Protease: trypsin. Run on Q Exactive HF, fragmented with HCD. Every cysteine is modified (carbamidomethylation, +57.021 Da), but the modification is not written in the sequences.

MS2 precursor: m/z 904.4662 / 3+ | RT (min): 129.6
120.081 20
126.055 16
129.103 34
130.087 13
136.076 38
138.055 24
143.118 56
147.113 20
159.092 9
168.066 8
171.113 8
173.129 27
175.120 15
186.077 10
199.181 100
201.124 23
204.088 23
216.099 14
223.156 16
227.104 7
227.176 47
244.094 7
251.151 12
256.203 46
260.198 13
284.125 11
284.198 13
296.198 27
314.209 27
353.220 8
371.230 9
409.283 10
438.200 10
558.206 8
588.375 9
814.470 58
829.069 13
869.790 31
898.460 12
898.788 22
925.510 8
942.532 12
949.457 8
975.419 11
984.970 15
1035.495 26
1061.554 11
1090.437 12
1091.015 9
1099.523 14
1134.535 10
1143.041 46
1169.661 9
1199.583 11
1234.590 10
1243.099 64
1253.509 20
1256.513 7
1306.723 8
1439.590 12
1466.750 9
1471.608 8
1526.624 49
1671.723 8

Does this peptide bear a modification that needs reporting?
Nope.

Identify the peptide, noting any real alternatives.
IISLSQTCDNICHNIQPEGATVLK - 0.99

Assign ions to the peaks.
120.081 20 ?
126.055 16 ?
129.103 34 y1-H2O
130.087 13 y1-NH3
136.076 38 ?
138.055 24 ?
143.118 56 ?
147.113 20 y1
159.092 9 ?
168.066 8 ?
171.113 8 ?
173.129 27 int IS-CO
175.120 15 ?
186.077 10 ?
199.181 100 a2
201.124 23 int IS
204.088 23 ?
216.099 14 int SQ
223.156 16 ?
227.104 7 int PE
227.176 47 b2
244.094 7 ?
251.151 12 ?
256.203 46 ?
260.198 13 y2
284.125 11 int PEG
284.198 13 ?
296.198 27 b3-H2O
314.209 27 b3
353.220 8 ?
371.230 9 ?
409.283 10 b4-H2O
438.200 10 ?
558.206 8 ?
588.375 9 y6
814.470 58 y8
829.069 13 y22+++
869.790 31 ?
898.460 12 precursor-H2O+++
898.788 22 precursor-NH3+++
925.510 8 y9-NH3
942.532 12 y9
949.457 8 b16++
975.419 11 ?
984.970 15 y17++
1035.495 26 y18++
1061.554 11 ?
1090.437 12 ?
1091.015 9 b19++
1099.523 14 y19++
1134.535 10 y20-NH3++
1143.041 46 y20++
1169.661 9 y11
1199.583 11 y21++
1234.590 10 y22-NH3++
1243.099 64 y22++
1253.509 20 ?
1256.513 7 ?
1306.723 8 y12
1439.590 12 ?
1466.750 9 y13
1471.608 8 ?
1526.624 49 ?
1671.723 8 ?